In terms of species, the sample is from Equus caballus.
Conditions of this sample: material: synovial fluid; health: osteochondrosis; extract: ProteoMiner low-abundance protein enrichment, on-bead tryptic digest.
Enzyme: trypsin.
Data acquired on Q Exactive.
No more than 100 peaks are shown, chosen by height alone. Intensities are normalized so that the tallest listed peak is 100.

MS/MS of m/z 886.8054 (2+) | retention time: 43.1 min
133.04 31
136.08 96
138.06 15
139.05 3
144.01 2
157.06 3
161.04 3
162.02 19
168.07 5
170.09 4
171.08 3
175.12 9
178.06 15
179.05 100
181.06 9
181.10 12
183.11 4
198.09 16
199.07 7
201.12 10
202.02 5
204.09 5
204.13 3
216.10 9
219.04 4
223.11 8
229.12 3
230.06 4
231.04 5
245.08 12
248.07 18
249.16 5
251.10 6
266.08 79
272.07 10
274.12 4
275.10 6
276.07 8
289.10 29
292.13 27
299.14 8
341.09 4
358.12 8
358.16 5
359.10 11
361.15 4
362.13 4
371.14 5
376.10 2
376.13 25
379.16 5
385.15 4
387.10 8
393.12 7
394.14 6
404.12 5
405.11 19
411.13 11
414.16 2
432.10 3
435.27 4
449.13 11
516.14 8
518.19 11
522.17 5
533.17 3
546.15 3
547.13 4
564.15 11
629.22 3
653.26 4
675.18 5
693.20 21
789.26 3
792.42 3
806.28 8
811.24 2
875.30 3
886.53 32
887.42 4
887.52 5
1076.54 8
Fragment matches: a1 133.04, imm Y 136.08, y1-H2O 161.04, y1 179.05, QS-H2O internal 198.09, QS internal 216.10, SY-CO internal 223.11, DE internal 245.08, y2-H2O 248.07, SY internal 251.10, y2 266.08, b2-NH3 272.07, LC(+57.02) internal 274.12, C(+57.02)D internal 276.07, b2 289.10, YQ internal 292.13, DEL internal 358.16, LC(+57.02)S internal 361.15, y3-H2O 376.13, YQS internal 379.16, C(+57.02)DE-H2O internal 387.10, C(+57.02)SY-H2O internal 393.12, y3 394.14, QC(+57.02)D internal 404.12, C(+57.02)DE internal 405.11, C(+57.02)SY internal 411.13, SYY internal 414.16, b3-NH3 432.10, b3 449.13, C(+57.02)DEL internal 518.19, QC(+57.02)DE internal 533.17, b4-H2O 546.15, b4-NH3 547.13, b4 564.15, b5-H2O 675.18, b5 693.20, b6-NH3 789.26, b6 806.28
Rank 1: C(+57.02)QC(+57.02)DELC(+57.02)SYYQSC(+57.02)
Estimated probability: 0.99
Mods: carbamidomethylation on C1, carbamidomethylation on C3, carbamidomethylation on C7 and carbamidomethylation on C13
Elemental formula: C69H101N19O28S4
Calculated monoisotopic mass: 1771.5946 Da
Precursor error: +0.9 ppm
Cleavages seen: 8 of 12
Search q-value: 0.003
Protein: Vitronectin (VTN, F6V881)
Position in protein: 38-50
Precursor neutral mass: 1771.596 Da
Cleavage: one end was not made by the enzyme